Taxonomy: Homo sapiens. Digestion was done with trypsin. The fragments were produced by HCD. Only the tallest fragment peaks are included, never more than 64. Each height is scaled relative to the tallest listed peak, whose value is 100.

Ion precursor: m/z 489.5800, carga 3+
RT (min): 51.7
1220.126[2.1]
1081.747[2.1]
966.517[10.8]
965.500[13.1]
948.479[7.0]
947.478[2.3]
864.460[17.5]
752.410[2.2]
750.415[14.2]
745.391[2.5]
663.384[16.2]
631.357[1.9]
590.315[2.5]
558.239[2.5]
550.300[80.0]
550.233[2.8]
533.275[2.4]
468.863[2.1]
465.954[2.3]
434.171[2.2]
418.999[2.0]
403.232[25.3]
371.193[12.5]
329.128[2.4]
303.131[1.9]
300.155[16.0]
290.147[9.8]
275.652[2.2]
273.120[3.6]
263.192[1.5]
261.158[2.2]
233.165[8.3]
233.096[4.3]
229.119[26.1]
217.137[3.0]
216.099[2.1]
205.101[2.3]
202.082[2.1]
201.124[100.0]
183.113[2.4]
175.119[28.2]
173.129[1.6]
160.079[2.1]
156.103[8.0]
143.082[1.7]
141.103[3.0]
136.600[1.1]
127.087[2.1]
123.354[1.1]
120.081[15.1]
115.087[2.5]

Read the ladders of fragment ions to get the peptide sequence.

Given a precursor m/z of 489.5800 and a charge of 3+, the neutral mass equals 1465.718 Da.

The y-ion series, read from the C-terminus, with a start of 19.018 (water plus a proton):
y1 175.119: +156.101 = R
y2 290.147: +115.028 = D
y3 403.232: +113.085 = L/I
y4 550.300: +147.068 = F
y5 663.384: +113.084 = L/I
y6 750.415: +87.031 = S
y7 864.460: +114.045 = N
y8 965.500: +101.040 = T
The gap from the last y ion to the whole peptide (MH+) is 501.23, which corresponds to residues left unassigned

Beginning at a proton (1.007), read the b ions from the N-terminus:
b2 229.119: +228.112 = a gap consistent with D + L/I, or E + V, or M + P
b3 300.155: +71.036 = A
b4 371.193: +71.038 = A

The complement of y 965.500 lies 131.04 from b 371.193: M

Together the steps give [228.112]AAMTNSLFLDR, with each open stretch written as its mass. Read L as L or I.

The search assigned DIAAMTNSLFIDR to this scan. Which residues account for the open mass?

228.112: DI, 228.111 by calculation
The whole peptide comes to 1465.724 Da, against 1465.718 measured.

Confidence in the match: 90%
Explained peaks: 115.087 (internal-AA-28); 120.081 (imm. F); 143.082 (internal-AA); 175.119 (y1); 201.124 (a2); 202.082 (internal-NS); 205.101 (internal-MT-28); 216.099 (internal-TN); 229.119 (b2); 233.096 (internal-MT); 233.165 (internal-LF-28); 261.158 (internal-LF); 273.120 (y2-17); 275.652 (y4^2+); 290.147 (y2); 300.155 (b3); 303.131 (internal-TNS); 371.193 (b4); 403.232 (y3); 434.171 (internal-MTNS); 533.275 (y4-17); 550.300 (y4); 663.384 (y5); 750.415 (y6); 864.460 (y7); 948.479 (y8-17); 965.500 (y8)